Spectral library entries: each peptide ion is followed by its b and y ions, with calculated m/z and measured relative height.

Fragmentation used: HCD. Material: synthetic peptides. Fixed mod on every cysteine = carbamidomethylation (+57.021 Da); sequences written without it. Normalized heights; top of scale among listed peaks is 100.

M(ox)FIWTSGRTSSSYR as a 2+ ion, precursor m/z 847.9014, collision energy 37
175.119 ; intensité 100 y1
295.111 ; intensité 47 b2
408.195 ; intensité 82 b3
500.744 ; intensité 39 y9++
594.274 ; intensité 47 b4
599.278 ; intensité 22 y5
635.798 ; intensité 16 b11++
700.326 ; intensité 21 y6
774.384 ; intensité 37 y13++
1270.589 ; intensité 72 b11

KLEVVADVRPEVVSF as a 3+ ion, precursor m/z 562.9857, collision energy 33
166.086 ; intensité 100 y1
242.186 ; intensité 20 b2
253.118 ; intensité 89 y2
352.187 ; intensité 1 y3
371.229 ; intensité 9 b3
470.297 ; intensité 12 b4
554.330 ; intensité 2 b10++
569.366 ; intensité 10 b5
618.851 ; intensité 40 b11++
640.403 ; intensité 3 b6
668.385 ; intensité 56 b12++
717.919 ; intensité 34 b13++
755.430 ; intensité 13 b7
761.435 ; intensité 10 b14++
854.498 ; intensité 1 b8
1010.599 ; intensité 2 b9
1236.695 ; intensité 2 b11
1335.763 ; intensité 4 b12

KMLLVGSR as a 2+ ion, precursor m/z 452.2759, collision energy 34
175.119 ; intensité 21 y1
260.143 ; intensité 12 b2
262.151 ; intensité 3 y2
319.172 ; intensité 28 y3
322.708 ; intensité 1 y6++
373.227 ; intensité 10 b3
388.228 ; intensité 1 y7++
418.241 ; intensité 46 y4
486.311 ; intensité 4 b4
531.325 ; intensité 55 y5
585.379 ; intensité 1 b5
644.409 ; intensité 100 y6
729.433 ; intensité 1 b7
775.449 ; intensité 74 y7

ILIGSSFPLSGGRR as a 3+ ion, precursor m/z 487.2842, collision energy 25
175.119 ; intensité 1 y1
227.175 ; intensité 18 b2
340.259 ; intensité 1 b3
371.720 ; intensité 1 y7++
397.281 ; intensité 1 b4
445.254 ; intensité 1 y8++
445.263 ; intensité 1 y4
488.770 ; intensité 2 y9++
532.286 ; intensité 6 y10++
532.295 ; intensité 6 y5
560.797 ; intensité 47 y11++
617.339 ; intensité 100 y12++
673.881 ; intensité 16 y13++
742.432 ; intensité 1 y7

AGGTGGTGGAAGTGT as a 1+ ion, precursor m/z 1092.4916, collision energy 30
287.135 ; intensité 31 b4
335.156 ; intensité 18 y4
344.156 ; intensité 31 b5
401.178 ; intensité 35 b6
406.193 ; intensité 30 y5
502.226 ; intensité 19 b7
534.252 ; intensité 23 y7
559.247 ; intensité 24 b8
591.273 ; intensité 47 y8
616.269 ; intensité 38 b9
687.306 ; intensité 100 b10
749.342 ; intensité 21 y10
758.343 ; intensité 67 b11
806.364 ; intensité 30 y11
815.364 ; intensité 35 b12
916.412 ; intensité 37 b13
1021.454 ; intensité 18 y14

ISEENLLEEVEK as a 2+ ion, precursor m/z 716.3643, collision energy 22
147.113 ; intensité 31 y1
201.123 ; intensité 45 b2
276.155 ; intensité 47 y2
330.166 ; intensité 8 b3
375.224 ; intensité 29 y3
459.209 ; intensité 23 b4
504.266 ; intensité 41 y4
573.251 ; intensité 21 b5
616.306 ; intensité 30 y10++
633.309 ; intensité 69 y5
659.822 ; intensité 42 y11++
686.336 ; intensité 38 b6
746.393 ; intensité 100 y6
799.420 ; intensité 13 b7
859.477 ; intensité 28 y7
928.462 ; intensité 11 b8
973.520 ; intensité 38 y8
1057.505 ; intensité 13 b9
1102.563 ; intensité 44 y9
1156.573 ; intensité 22 b10
1231.605 ; intensité 43 y10
1318.637 ; intensité 56 y11

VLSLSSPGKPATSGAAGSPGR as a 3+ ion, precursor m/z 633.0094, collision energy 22
175.119 ; intensité 3 y1
213.160 ; intensité 36 b2
300.192 ; intensité 17 b3
308.164 ; intensité 2 y7++
329.193 ; intensité 8 y3
336.675 ; intensité 2 y8++
380.191 ; intensité 5 y9++
413.276 ; intensité 6 b4
416.225 ; intensité 7 y4
473.247 ; intensité 52 y5
500.308 ; intensité 7 b5
514.760 ; intensité 8 y12++
544.284 ; intensité 29 y6
569.827 ; intensité 3 b12++
587.340 ; intensité 11 b6
607.318 ; intensité 5 y14++
615.321 ; intensité 14 y7
641.854 ; intensité 6 b14++
655.844 ; intensité 85 y15++
672.342 ; intensité 19 y8
677.372 ; intensité 12 b15++
699.360 ; intensité 47 y16++
712.891 ; intensité 13 b16++
741.402 ; intensité 4 b17++
742.876 ; intensité 80 y17++
759.374 ; intensité 6 y9
799.418 ; intensité 21 y18++
842.934 ; intensité 100 y19++
860.422 ; intensité 4 y10
899.476 ; intensité 5 y20++
1028.512 ; intensité 4 y12

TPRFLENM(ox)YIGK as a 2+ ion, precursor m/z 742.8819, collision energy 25
147.113 ; intensité 22 y1
204.134 ; intensité 100 y2
317.218 ; intensité 31 y3
355.209 ; intensité 6 b3
429.727 ; intensité 5 b7++
480.282 ; intensité 12 y4
503.245 ; intensité 43 b8++
584.776 ; intensité 43 b9++
615.361 ; intensité 9 b5
627.317 ; intensité 22 y5
641.318 ; intensité 16 b10++
643.832 ; intensité 15 y10++
669.829 ; intensité 4 b11++
692.358 ; intensité 7 y11++
741.360 ; intensité 19 y6
744.404 ; intensité 28 b6
858.447 ; intensité 8 b7
870.403 ; intensité 4 y7
1005.482 ; intensité 32 b8
1130.555 ; intensité 7 y9
1168.546 ; intensité 44 b9
1281.630 ; intensité 67 b10
1338.651 ; intensité 12 b11

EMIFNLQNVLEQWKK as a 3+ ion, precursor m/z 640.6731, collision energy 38
147.113 ; intensité 44 y1
261.090 ; intensité 77 b2
275.208 ; intensité 49 y2
374.174 ; intensité 13 b3
416.240 ; intensité 2 y6++
461.287 ; intensité 56 y3
586.825 ; intensité 7 y9++
589.346 ; intensité 41 y4
635.286 ; intensité 3 b5
643.367 ; intensité 10 y10++
700.388 ; intensité 24 y11++
718.388 ; intensité 64 y5
773.922 ; intensité 7 y12++
831.472 ; intensité 100 y6
930.541 ; intensité 35 y7
1044.584 ; intensité 71 y8
1172.642 ; intensité 25 y9
1285.726 ; intensité 11 y10
1399.769 ; intensité 5 y11

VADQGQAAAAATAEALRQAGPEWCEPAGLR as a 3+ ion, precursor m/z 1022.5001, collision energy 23
171.113 ; intensité 14 b2
175.119 ; intensité 3 y1
286.140 ; intensité 11 b3
345.224 ; intensité 1 y3
414.198 ; intensité 14 b4
471.220 ; intensité 9 b5
513.314 ; intensité 10 y5
599.278 ; intensité 14 b6
607.785 ; intensité 4 y10++
636.296 ; intensité 3 y11++
670.315 ; intensité 15 b7
671.814 ; intensité 1 y12++
741.353 ; intensité 12 b8
798.410 ; intensité 1 b17++
802.388 ; intensité 3 y7
812.390 ; intensité 9 b9
813.894 ; intensité 7 y14++
862.440 ; intensité 1 b18++
870.436 ; intensité 4 y15++
883.427 ; intensité 6 b10
897.958 ; intensité 2 b19++
905.954 ; intensité 10 y16++
926.469 ; intensité 1 b20++
954.464 ; intensité 6 b11
970.476 ; intensité 8 y17++
988.467 ; intensité 6 y8
1005.994 ; intensité 13 y18++
1039.517 ; intensité 1 b22++
1055.512 ; intensité 1 b12
1056.518 ; intensité 28 y19++
1092.037 ; intensité 47 y20++
1127.555 ; intensité 69 y21++
1163.074 ; intensité 85 y22++
1198.592 ; intensité 98 y23++
1212.572 ; intensité 1 b24++
1214.562 ; intensité 4 y10
1234.111 ; intensité 100 y24++
1271.584 ; intensité 7 y11
1298.140 ; intensité 29 y25++
1326.628 ; intensité 73 b15
1326.651 ; intensité 73 y26++
1342.621 ; intensité 2 y12
1390.680 ; intensité 9 y27++
1448.194 ; intensité 8 y28++
1470.679 ; intensité 2 y13
1483.712 ; intensité 1 y29++